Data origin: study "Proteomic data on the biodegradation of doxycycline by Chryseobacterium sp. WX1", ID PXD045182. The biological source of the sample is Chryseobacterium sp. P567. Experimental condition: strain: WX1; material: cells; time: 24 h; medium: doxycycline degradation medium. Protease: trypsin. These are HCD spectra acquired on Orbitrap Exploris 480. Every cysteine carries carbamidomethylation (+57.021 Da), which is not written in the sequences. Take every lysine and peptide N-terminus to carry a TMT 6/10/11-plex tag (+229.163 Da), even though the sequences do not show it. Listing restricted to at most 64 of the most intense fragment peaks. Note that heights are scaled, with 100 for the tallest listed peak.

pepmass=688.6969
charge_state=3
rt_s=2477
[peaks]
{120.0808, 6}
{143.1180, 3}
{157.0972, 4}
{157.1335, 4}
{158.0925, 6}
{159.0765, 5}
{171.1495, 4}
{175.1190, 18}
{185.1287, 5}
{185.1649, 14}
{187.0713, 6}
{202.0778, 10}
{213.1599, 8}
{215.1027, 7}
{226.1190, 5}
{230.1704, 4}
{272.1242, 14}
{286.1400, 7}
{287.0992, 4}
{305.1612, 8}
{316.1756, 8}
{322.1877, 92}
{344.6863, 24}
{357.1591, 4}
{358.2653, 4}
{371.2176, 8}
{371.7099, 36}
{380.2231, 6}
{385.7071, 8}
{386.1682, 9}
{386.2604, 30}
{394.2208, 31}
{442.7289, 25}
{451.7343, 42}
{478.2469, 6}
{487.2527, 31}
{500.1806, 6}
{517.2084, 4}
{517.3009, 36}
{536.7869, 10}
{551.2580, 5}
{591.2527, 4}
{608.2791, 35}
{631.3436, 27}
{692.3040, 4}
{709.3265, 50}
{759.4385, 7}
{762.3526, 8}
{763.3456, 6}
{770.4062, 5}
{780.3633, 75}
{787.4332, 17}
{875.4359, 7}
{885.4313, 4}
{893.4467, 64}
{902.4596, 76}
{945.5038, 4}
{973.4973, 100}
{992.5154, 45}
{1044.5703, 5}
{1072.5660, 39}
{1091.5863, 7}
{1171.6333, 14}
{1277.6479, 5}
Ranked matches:
#1 GVMNGVDAVVIATGNDFR, 0.99
PTMs: only the fixed ones
Formula: C86[13C]4H147N24[15N]O28S
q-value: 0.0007
Neutral mass: 2063.069 Da
Order not fixed by the main ion series: G1-V2, G5-V6, N15-D16
Fragment annotation:
973.4973 → b8
322.1877 → y2
902.4596 → b7
780.3633 → y7
893.4467 → y8
709.3265 → y6
992.5154 → y9
1072.5660 → b9
517.3009 → b3
608.2791 → y5
386.2604 → b2
631.3436 → b4
175.1190 → y1
787.4332 → b6
1171.6333 → b10
185.1649 → int. VI-CO
272.1242 → int. GVD
386.1682 → int. NGVD
762.3526 → y7-H2O
213.1599 → int. VI
305.1612 → y2-NH3
1091.5863 → y10
759.4385 → a6
286.1400 → int. VDA
875.4359 → y8-H2O
215.1027 → int. VD
158.0925 → y1-NH3
187.0713 → int. DA
120.0808 → Imm-F
159.0765 → int. TG
551.2580 → y4
770.4062 → b6-NH3
1277.6479 → y12
1044.5703 → a9
185.1287 → int. IA
157.1335 → int. IA-CO
157.0972 → int. GV
591.2527 → y5-NH3
692.3040 → y6-NH3
287.0992 → int. GND
885.4313 → b7-NH3
358.2653 → a2
230.1704 → whole tag
945.5038 → a8